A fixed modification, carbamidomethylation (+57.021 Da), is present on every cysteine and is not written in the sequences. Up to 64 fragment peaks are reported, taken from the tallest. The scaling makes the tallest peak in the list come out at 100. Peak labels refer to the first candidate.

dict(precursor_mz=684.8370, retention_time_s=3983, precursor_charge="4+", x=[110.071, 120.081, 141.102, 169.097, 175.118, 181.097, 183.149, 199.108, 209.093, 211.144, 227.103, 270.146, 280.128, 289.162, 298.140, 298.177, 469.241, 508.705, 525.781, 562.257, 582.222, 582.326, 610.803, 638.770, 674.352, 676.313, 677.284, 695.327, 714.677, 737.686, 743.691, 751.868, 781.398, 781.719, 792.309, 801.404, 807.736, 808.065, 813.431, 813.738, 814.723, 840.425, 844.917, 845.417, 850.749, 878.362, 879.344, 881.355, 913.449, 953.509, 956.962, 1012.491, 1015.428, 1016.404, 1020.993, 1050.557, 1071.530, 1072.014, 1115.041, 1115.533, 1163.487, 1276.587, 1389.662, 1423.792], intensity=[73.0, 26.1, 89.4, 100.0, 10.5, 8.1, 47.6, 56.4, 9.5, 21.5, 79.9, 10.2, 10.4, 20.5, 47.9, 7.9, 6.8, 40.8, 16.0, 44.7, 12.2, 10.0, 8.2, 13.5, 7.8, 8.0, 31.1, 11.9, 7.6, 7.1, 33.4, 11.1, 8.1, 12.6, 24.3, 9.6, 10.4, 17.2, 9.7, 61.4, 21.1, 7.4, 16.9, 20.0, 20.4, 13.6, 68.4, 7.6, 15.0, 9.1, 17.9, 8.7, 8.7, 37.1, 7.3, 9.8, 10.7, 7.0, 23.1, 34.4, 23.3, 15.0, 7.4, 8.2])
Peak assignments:
  110.07 H immonium
  120.08 F immonium
  141.10 a2
  169.10 b2
  175.12 y1
  183.15 int(PI-CO)
  199.11 int(PE-CO)
  209.09 int(PE-H2O)
  211.14 int(PI)
  227.10 int(PE)
  270.15 a3
  280.13 b3-H2O
  289.16 y2
  298.14 b3
  298.18 int(PIS)
  508.71 y9^2
  562.26 y5
  638.77 y11^2
  674.35 b13^2
  677.28 y6
  695.33 y12^2
  714.68 y19^3
  743.69 y20^3
  751.87 y13^2
  781.40 y21^3
  792.31 y7
  801.40 y14^2
  813.74 y22^3
  844.92 y15^2
  845.42 y15^2+i
  879.34 y8
  913.45 y16^2
  956.96 y17^2
  1012.49 y18-NH3^2
  1016.40 y9
  1020.99 y18^2
  1071.53 y19^2
  1115.04 y20^2
  1115.53 y20^2+i
  1163.49 y10
  1389.66 y12
First choice: APEPISTQSHSVLILFHSDN[Deamidated]SGENR
Certainty: very high, 99%
Competing matches: none in contention
Chemical formula: C117H182N34O42 | Error: +1.4 ppm | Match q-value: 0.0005 | Species: Homo sapiens | Precursor neutral mass: 2735.319 Da | Residues whose order the peaks leave open: A1-P2, S21-E23

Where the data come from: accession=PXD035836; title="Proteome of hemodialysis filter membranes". The biological material was derived from Homo sapiens. Conditions of this sample: material: hemodialysis membrane eluate; clinical group: end stage renal disease; treatment: hemodialysis; extract: chaotropic buffer elution; time: day 9; method: Orbitrap Exploris 480 with FAIMS. Digestion enzyme: trypsin. The data were collected using HCD fragmentation.